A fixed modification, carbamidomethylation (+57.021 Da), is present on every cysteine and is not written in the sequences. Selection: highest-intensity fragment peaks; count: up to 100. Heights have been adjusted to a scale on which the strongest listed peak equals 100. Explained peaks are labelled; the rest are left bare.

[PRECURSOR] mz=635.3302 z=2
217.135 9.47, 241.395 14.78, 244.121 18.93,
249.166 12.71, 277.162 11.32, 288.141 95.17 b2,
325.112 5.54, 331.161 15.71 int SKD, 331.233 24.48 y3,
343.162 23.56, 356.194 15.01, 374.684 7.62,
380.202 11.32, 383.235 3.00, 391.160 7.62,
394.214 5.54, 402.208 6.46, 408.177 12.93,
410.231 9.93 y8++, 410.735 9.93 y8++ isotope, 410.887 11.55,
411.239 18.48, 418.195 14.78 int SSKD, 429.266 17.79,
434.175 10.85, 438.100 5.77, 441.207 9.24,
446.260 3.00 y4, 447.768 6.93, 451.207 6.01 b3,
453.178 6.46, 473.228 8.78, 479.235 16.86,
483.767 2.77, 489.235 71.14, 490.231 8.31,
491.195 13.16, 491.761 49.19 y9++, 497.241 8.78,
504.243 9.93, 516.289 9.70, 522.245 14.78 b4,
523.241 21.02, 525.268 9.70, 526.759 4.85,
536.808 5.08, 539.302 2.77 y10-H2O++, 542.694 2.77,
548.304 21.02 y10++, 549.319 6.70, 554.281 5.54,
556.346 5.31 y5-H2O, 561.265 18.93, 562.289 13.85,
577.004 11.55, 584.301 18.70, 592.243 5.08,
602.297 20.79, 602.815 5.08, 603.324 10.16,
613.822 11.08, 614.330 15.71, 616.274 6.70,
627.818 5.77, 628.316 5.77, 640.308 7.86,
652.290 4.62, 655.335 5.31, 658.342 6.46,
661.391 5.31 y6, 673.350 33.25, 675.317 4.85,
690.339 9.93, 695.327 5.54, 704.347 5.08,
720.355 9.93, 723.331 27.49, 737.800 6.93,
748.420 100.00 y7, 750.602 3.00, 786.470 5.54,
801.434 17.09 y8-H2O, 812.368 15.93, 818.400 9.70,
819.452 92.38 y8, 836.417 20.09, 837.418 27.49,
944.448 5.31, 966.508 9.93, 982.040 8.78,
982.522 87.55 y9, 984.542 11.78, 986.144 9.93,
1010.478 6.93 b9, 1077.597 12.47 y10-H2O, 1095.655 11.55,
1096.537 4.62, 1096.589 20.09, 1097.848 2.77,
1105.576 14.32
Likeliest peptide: (carb)-MIYASSKDAIK
Certainty: 85%
PTMs: carbamylation on the N-terminus | Formula: C55H92N14O18S | Theoretical neutral mass: 1268.6435 Da | Measured neutral mass: 1268.646 Da

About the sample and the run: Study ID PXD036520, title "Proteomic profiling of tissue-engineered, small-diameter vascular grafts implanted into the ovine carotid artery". The sample was obtained from Ovis aries. The protease here was trypsin. Instrument = timsTOF Pro.